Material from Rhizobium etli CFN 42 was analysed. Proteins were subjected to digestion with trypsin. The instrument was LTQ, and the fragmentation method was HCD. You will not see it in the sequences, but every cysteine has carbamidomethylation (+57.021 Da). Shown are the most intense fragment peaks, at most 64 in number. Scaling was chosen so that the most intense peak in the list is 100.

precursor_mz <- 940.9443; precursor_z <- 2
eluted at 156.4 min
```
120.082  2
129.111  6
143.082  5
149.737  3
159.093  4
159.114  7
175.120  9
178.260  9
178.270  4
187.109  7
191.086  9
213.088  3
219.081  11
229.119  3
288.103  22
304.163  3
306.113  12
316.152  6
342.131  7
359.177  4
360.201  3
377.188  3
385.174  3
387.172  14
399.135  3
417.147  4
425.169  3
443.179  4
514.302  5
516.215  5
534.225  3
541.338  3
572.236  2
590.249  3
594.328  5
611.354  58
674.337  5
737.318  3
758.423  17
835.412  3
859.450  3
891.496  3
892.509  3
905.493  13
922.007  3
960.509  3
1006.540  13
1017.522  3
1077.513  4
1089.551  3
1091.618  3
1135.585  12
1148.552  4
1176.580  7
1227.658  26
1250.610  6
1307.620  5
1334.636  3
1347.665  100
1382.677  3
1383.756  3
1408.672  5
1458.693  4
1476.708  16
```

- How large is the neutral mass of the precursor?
  Computed: 1879.874 Da. Method: (m/z − 1.00728) × 2.

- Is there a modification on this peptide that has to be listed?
  None to report.

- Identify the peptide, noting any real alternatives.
  SMSVEPDETFFPPLER, probability 0.99

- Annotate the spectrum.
  120.082 -> imm. F; 159.114 -> SV-CO internal; 175.120 -> y1+; 187.109 -> SV internal; 191.086 -> a2+; 213.088 -> PD internal; 219.081 -> b2+; 229.119 -> VE internal; 288.103 -> b3-H2O+; 304.163 -> y2+; 306.113 -> b3+; 316.152 -> SVE internal; 342.131 -> EPD internal; 387.172 -> b4-H2O+; 443.179 -> PDET internal; 514.302 -> y4+; 516.215 -> b5-H2O+; 534.225 -> b5+; 590.249 -> PDETF internal; 594.328 -> y5-NH3+; 611.354 -> y5+; 674.337 -> y11++; 737.318 -> PDETFF internal; 758.423 -> y6+; 905.493 -> y7+; 1006.540 -> y8+; 1135.585 -> y9+; 1250.610 -> y10+; 1347.665 -> y11+; 1458.693 -> y12-H2O+; 1476.708 -> y12+

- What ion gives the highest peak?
  At m/z 1347.665: y11+, corresponding to the last 11 residues (PDETFFPPLER), charge 1+.

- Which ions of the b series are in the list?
  b2, b3 and b5.

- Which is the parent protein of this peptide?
  Aminotransferase (aatCch, Q2K918), residues 146 to 161.

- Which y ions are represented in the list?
  y1, y2, y4, y5, y6, y7, y8, y9, y10, y11 and y12.